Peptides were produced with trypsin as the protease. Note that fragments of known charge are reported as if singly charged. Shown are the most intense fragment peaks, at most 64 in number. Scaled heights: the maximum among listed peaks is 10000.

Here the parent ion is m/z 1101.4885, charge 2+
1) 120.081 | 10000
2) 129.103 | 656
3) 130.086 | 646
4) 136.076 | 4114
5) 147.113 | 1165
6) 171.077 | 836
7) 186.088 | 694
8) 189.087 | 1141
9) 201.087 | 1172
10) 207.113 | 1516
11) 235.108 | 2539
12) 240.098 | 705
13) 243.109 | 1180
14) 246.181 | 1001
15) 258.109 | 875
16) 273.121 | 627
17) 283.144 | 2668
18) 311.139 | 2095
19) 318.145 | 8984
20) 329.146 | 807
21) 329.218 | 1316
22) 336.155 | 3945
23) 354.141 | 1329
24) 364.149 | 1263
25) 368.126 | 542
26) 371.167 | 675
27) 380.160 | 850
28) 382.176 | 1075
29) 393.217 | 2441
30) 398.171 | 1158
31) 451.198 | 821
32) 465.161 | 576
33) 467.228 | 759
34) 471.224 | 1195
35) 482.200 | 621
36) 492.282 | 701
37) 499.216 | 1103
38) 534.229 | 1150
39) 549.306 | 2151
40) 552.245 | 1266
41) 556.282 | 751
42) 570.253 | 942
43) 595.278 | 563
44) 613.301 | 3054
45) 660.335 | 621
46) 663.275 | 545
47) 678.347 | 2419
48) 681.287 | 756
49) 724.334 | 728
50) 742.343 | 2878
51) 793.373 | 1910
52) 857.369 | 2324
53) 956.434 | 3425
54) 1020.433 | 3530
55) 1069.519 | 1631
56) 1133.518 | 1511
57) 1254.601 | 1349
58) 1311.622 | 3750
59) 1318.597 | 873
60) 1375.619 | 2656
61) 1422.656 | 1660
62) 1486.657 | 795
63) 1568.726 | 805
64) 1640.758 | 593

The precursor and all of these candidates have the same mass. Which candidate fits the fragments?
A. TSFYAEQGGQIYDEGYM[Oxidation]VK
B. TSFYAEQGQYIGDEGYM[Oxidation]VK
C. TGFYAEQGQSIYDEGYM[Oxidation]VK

A, which is TSFYAEQGGQIYDEGYM[Oxidation]VK. Number of matched b and y ions: 15 for A, 13 for B and 9 for C.

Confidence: 99%
Explained peaks: 120.081 -> immonium F; 129.103 -> y1-H2O; 130.086 -> y1-NH3; 136.076 -> immonium Y; 147.113 -> y1; 171.077 -> b2-H2O; 186.088 -> internal QG; 189.087 -> b2; 201.087 -> internal AE; 207.113 -> internal SF-CO; 235.108 -> internal SF; 240.098 -> internal EQ-H2O; 243.109 -> internal QGG; 246.181 -> y2; 258.109 -> internal EQ; 283.144 -> internal FY-CO; 311.139 -> internal FY; 318.145 -> b3-H2O; 329.146 -> internal AEQ; 329.218 -> y3-CH4SO; 336.155 -> b3; 364.149 -> internal YAE; 368.126 -> internal GYM[Oxidation]; 371.167 -> internal QGGQ; 380.160 -> internal SFY-H2O; 382.176 -> internal FYA; 393.217 -> y3; 398.171 -> internal SFY; 465.161 -> internal YDEG; 471.224 -> a4; 492.282 -> y4-CH4SO; 499.216 -> b4; 549.306 -> y5-CH4SO; 552.245 -> b5-H2O; 556.282 -> y4; 570.253 -> b5; 613.301 -> y5; 678.347 -> y6-CH4SO; 681.287 -> b6-H2O; 724.334 -> y6-H2O; 742.343 -> y6; 793.373 -> y7-CH4SO; 857.369 -> y7; 956.434 -> y8-CH4SO; 1020.433 -> y8; 1069.519 -> y9-CH4SO; 1133.518 -> y9; 1254.601 -> y11-CH4SO; 1311.622 -> y12-CH4SO; 1318.597 -> y11; 1375.619 -> y12; 1486.657 -> y13-NH3; 1568.726 -> y14-CH4SO